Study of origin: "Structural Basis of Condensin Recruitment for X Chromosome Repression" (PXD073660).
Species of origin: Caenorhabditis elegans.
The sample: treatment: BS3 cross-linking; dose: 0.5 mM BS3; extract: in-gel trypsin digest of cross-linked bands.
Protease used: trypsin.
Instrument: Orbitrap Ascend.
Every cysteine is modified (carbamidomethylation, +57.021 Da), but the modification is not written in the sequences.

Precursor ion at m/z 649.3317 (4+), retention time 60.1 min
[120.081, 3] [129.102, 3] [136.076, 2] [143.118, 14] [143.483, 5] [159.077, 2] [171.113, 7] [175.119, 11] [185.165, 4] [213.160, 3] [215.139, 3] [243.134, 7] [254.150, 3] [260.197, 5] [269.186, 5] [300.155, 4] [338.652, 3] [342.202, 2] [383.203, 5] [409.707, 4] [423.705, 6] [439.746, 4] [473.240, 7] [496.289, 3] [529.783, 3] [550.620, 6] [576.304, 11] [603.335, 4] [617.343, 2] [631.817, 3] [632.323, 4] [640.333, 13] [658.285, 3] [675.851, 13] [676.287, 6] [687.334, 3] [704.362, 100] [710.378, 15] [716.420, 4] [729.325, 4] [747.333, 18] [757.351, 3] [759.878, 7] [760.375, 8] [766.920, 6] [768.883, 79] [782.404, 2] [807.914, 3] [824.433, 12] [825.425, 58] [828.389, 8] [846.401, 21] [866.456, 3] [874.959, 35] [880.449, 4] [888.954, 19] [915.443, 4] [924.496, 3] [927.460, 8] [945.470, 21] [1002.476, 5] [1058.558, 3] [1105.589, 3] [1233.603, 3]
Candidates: {"ASIQEM(ox)AVVLEGAQCIIGYRVDR": 0.99}
Mods: oxidation on M6 | Formula: C110H184N32O36S2 | Theoretical neutral mass: 2593.2992 Da | Mass error: -0.6 ppm | Explained intensity: 78% | Bonds covered: 13 of 22 | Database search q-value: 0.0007 | Measured neutral mass: 2593.298 Da | Residues whose order the peaks leave open: A1-S2, I3-A7, G18-D22
What each peak is: y12^2 704.362; y13^2 768.883; y14^2 825.425; y15^2 874.959; b8 846.401; b9 945.470; b7 747.333; internal AV-28 143.118; y10^2 640.333; y11^2 675.851; y9^2 576.304; y1 175.119; y13-17^2 760.375; b9-18 927.460; b8-18 828.389; y13-18^2 759.878; internal AV 171.113; internal LE 243.134; y14^3 550.620; y6^2 383.203; b7-18 729.325; internal VL-28 185.165; internal LEG 300.155; y7^2 439.746; y10-17^2 13C 632.323; y8^2 496.289; internal LE-28 215.139; b10 1058.558; internal VL 213.160; b6-18 658.285; y10-17^2 631.817; y16^2 924.496; b3-18 254.150; b8-64 782.404; b2 159.077; Y immonium 136.076; internal VLE 342.202